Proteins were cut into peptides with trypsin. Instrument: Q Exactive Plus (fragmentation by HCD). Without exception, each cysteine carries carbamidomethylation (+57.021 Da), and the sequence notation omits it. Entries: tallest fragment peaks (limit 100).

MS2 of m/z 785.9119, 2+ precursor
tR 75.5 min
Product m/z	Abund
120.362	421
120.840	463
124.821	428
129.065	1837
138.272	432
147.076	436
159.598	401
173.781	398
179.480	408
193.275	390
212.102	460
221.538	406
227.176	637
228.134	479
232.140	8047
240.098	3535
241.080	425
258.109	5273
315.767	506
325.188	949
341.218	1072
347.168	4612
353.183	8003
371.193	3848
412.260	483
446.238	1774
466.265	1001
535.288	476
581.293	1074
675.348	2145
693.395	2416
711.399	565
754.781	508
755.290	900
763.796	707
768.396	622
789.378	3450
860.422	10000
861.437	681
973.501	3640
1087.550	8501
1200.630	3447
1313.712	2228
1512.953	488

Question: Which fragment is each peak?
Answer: {"int(LL)": 227.176, "int(LN)": 228.134, "y2": 232.140, "b2-H2O": 240.098, "b2-NH3": 241.080, "b2": 258.109, "int(LLN)": 341.218, "y3": 347.168, "b3-H2O": 353.183, "b3": 371.193, "y4": 446.238, "b4-H2O": 466.265, "b5-NH3": 581.293, "y6": 675.348, "b6-H2O": 693.395, "b6": 711.399, "y7": 789.378, "y8": 860.422, "y9": 973.501, "y10": 1087.550, "y11": 1200.630, "y12": 1313.712}

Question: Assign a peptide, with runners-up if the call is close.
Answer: EQLLNIANTQVN(deam)GR
Confidence: 0.99

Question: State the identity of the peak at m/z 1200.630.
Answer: m/z 1200.630 = y11; the last 11 residues (LNIANTQVNGR), charge 1+.

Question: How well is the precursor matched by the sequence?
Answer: The m/z should be 785.9128 in theory, so the error is -1.2 ppm.

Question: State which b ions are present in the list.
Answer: b2, b3 and b6.